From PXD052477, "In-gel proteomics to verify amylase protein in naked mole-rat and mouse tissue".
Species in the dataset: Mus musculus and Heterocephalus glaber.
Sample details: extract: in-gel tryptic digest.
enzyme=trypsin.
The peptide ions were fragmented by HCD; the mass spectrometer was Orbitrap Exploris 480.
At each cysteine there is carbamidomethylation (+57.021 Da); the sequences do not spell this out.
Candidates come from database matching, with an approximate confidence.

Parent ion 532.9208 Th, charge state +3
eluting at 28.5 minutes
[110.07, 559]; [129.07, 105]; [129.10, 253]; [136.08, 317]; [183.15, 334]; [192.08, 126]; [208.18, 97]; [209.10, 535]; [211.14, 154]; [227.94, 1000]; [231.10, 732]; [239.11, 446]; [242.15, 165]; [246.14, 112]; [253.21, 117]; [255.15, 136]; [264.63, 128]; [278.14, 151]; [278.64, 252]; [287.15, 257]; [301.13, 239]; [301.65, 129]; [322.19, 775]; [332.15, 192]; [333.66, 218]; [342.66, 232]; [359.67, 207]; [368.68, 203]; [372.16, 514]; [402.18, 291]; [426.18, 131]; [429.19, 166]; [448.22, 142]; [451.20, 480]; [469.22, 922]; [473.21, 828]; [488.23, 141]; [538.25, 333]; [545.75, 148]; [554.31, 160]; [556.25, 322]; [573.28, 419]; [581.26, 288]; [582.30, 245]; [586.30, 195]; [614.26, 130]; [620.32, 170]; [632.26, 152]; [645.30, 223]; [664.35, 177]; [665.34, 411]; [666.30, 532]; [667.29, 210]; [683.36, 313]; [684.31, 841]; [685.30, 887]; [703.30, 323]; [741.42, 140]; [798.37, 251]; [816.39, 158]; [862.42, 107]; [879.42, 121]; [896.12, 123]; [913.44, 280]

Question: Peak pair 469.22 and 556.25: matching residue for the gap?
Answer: The gap comes to 87.03. The residue that fits is serine (S), residue mass 87.03.

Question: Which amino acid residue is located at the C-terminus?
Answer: The residue is aspartate (D).

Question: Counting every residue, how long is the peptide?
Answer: Peptide length = 14 residues.

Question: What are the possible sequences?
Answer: AHLM[Oxidation]SQPLAYHTPD
Assignment confidence: almost certain, 99%
Next best: nothing close

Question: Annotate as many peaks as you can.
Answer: 231.10: y2, 332.15: y3, 632.26: y5, 703.30: y6, 816.39: y7, 913.44: y8, 209.10: b2, 322.19: b3, 469.22: b4, 556.25: b5, 684.31: b6, 342.66: b6^2, 451.20: y4-18, 614.26: y5-18, 798.37: y7-18, 448.22: y8-18^2, 538.25: b5-18, 620.32: b6-64, 666.30: b6-18, 667.29: b6-17, 333.66: b6-18^2, 183.15: int. PL-28, 211.14: int. PL, 239.11: int. HT, 301.13: int. YH, 372.16: int. AYH, 402.18: int. YHT, 473.21: int. AYHT, 110.07: Imm-H, 136.08: Imm-Y

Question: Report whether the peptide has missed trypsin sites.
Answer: No.